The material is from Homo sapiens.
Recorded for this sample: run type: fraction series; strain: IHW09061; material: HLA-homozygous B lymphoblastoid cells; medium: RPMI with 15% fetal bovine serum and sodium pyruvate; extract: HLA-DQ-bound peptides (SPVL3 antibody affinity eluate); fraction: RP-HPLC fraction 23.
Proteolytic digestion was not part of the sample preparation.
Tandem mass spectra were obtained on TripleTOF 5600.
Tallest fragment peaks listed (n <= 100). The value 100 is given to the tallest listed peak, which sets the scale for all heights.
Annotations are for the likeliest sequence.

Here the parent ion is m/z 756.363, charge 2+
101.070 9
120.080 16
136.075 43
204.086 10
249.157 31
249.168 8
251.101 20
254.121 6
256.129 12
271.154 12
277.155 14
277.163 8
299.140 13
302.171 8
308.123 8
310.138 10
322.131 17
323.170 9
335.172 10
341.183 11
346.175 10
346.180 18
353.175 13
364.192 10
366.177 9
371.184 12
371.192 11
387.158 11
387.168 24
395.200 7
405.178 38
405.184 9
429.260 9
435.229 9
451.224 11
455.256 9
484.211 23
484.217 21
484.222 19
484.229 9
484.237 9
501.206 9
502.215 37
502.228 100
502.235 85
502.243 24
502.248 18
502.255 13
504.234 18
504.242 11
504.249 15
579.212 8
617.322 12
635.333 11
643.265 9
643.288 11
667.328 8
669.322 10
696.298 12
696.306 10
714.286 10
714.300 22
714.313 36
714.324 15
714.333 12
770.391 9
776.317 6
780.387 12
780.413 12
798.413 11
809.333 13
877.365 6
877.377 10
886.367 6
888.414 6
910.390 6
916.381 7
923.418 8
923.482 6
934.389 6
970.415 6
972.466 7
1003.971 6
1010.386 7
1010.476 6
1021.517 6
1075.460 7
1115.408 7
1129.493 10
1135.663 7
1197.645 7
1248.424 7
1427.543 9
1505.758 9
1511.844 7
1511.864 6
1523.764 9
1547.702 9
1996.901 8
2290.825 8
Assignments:
y2 251.101
y3 308.123
y4 405.178
y5 502.235
y7 714.313
y8 877.377
y9 934.389
b2 277.155
b3 364.192
b6 635.333
b7 798.413
b9 1010.476
y4-H2O 387.168
y5-H2O 484.222
y7-H2O 696.306
y9-H2O 916.381
b3-H2O 346.175
b6-H2O 617.322
b7-H2O 780.387
a2 249.157
internal PGT 256.129
internal SIT 302.171
internal PDP 310.138
imm Y 136.075
Leading candidate: LYSITGYPDPPGTM (0.99)
Elemental formula: C69H102N14O22S | Cleavages seen: 9 of 13 | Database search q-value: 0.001 | Protein's organism: Homo sapiens | Order not shown by the fragments: L1-Y2, I4-T5, P8-D9, T13-M14